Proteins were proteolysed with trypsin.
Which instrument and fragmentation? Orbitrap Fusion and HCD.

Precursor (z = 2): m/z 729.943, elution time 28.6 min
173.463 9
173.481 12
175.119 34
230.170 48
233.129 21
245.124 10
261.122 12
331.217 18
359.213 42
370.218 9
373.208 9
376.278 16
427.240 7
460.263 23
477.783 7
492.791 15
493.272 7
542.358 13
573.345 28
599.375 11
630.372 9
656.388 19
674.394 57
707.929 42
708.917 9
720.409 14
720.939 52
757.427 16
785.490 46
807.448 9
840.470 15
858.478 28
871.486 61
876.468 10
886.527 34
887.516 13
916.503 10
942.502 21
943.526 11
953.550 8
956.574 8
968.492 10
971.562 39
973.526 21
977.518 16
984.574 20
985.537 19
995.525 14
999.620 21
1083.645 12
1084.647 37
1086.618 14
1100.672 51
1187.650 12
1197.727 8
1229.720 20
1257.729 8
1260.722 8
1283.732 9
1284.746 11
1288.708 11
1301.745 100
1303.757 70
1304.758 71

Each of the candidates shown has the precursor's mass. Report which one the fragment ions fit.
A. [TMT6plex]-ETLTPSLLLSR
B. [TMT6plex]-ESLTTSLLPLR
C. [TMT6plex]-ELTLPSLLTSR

A fits best. In terms of matched b and y ions, the counts are 12 for A, 4 for B and 7 for C.

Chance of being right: 99%
Annotated peaks:
y1: 175.119
tag ion: 230.170
y2-17: 245.124
a1: 331.217
b1: 359.213
b2: 460.263
b3: 573.345
b4-18: 656.388
b4: 674.394
precursor-18^2+: 720.939
y7: 785.490
b6-18: 840.470
b6: 858.478
b7-18: 953.550
b7: 971.562
y9: 999.620
y10-17: 1083.645
b8: 1084.647
y10: 1100.672
b9: 1197.727